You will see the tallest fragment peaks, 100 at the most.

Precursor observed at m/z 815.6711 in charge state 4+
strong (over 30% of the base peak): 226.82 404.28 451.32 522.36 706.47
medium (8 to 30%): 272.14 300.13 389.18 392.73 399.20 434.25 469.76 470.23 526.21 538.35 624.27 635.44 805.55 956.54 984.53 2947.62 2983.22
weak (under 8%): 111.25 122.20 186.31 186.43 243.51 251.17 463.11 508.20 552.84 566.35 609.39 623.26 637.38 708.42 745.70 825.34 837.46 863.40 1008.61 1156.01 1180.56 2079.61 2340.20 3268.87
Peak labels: y1 at 451.32 | y2 at 566.35 | y3 at 637.38 | y4 at 708.42 | y5 at 837.46 | b1 at 404.28 | b7 at 956.54
Candidate peptides:
* (tmtpro)-VPPEGTAPVGFEPYQYATDVEAAS(fo)K(tmtpro) - doubtful

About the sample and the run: Proteins were cut into peptides with trypsin. Instrument of acquisition: Orbitrap Fusion Lumos.